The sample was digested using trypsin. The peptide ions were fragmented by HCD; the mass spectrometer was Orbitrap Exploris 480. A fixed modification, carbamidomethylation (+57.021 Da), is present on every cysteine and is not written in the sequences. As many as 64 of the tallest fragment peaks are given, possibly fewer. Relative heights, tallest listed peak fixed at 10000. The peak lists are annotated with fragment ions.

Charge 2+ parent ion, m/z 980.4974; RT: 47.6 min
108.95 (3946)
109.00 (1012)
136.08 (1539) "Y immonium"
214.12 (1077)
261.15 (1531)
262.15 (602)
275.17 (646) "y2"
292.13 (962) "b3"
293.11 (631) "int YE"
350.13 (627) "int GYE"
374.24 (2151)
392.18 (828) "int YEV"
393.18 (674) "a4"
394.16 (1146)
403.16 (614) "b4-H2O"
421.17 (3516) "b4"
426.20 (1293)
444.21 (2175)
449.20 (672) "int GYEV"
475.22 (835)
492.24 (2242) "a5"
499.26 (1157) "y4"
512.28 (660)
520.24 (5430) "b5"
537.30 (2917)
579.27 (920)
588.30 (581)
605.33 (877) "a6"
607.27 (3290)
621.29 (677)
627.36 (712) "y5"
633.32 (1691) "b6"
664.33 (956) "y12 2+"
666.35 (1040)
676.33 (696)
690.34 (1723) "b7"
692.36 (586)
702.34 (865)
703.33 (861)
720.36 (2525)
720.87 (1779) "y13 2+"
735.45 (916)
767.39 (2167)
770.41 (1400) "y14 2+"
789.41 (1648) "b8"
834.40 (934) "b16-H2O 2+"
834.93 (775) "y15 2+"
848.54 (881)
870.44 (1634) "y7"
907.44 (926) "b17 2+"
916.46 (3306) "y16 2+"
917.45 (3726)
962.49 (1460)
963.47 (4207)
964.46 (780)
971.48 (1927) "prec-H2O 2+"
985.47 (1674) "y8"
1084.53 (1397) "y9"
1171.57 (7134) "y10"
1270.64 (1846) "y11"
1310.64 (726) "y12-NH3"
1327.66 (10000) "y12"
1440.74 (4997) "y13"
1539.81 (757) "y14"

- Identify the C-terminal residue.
  Residue: lysine (K).

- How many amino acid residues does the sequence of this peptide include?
  It contains 18 residues.

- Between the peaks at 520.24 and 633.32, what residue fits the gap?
  Subtraction gives 113.08, which matches the residue mass of leucine or isoleucine (L/I) (113.08).

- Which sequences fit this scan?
  AGYEVIGVSVDNEKSHQK
Confidence: good, 90%

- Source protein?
  thioredoxin-dependent peroxiredoxin (DWX27_03315, A0A412PG88, Bacteroides intestinalis), residues 61 to 78; it is shared, with other genes numbering 6.